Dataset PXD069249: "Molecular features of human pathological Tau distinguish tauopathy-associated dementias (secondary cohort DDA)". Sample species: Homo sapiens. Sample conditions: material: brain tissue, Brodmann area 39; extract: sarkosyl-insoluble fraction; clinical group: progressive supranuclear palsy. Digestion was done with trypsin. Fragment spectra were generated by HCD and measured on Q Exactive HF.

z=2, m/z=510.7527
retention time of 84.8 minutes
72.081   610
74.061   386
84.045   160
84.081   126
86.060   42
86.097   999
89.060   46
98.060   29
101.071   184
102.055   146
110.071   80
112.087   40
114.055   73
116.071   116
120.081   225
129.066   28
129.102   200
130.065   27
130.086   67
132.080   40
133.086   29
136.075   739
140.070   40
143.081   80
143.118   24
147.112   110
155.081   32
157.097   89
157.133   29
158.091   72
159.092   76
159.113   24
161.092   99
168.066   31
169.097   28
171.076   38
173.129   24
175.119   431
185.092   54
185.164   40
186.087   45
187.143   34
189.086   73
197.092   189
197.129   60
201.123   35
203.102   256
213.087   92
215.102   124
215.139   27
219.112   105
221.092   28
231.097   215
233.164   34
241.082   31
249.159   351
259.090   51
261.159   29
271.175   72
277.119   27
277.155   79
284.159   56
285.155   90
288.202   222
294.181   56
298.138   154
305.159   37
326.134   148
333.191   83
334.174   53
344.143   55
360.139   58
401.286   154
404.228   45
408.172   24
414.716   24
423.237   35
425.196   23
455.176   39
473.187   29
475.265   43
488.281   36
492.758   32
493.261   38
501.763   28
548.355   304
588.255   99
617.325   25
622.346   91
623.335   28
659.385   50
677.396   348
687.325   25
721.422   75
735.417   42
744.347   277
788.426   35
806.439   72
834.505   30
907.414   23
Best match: LYGVYCFR
Conf.: 85%
Could also be: n/a
Modified residues: none
Formula: C49H69N11O11S
Calculated mass: 1019.4899 Da
Mass error: +1.0 ppm
Explained intensity: 38%
Backbone bonds with an ion: 6 of 7
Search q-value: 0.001
Species: Homo sapiens
Observed mass: 1019.491 Da
Order not shown by the fragments: C6-F7
Identified fragments:
72.081	V immonium
86.097	L/I immonium
112.087	R-NH3 immonium
120.081	F immonium
136.075	Y immonium
158.091	y1-NH3
175.119	y1
249.159	a2
277.155	b2
305.159	y2-NH3
334.174	b3
408.172	y3-NH3
425.196	y3
588.255	y4
687.325	y5
744.347	y6
907.414	y7